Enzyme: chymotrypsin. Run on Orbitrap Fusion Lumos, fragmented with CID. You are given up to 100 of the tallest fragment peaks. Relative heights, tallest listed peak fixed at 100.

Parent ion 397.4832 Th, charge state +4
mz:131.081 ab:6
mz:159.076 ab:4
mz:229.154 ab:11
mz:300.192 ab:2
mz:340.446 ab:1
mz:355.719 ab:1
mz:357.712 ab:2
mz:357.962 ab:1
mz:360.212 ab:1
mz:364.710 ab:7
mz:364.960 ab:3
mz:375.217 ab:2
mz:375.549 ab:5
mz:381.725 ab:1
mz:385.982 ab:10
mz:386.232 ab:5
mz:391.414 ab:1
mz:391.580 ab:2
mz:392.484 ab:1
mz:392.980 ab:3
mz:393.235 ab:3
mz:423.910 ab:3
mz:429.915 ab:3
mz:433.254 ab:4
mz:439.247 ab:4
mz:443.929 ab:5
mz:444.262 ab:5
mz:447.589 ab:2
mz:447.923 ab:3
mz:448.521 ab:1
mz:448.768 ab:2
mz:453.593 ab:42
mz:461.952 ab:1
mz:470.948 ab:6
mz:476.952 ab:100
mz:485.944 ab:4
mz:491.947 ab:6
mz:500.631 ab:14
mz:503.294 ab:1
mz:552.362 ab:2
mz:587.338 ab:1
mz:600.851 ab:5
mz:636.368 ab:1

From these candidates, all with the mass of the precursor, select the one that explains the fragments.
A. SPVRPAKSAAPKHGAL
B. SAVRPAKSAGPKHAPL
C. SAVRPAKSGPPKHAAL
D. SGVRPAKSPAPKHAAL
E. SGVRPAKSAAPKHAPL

B, namely SAVRPAKSAGPKHAPL. Count of matched b and y ions: 2 for A, 14 for B, 9 for C, 2 for D and 6 for E.

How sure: secure
What each peak is: 476.952 y14+++, 453.593 b14+++, 500.631 y15+++, 229.154 y2, 131.081 a2, 444.262 y13+++ isotope, 443.929 y13+++, 439.247 y9++, 485.944 b15+++, 159.076 b2, 392.980 parent-H2O++++, 429.915 b13+++, 300.192 y3, 360.212 y7++, 355.719 b7++, 503.294 y10++, 587.338 y12++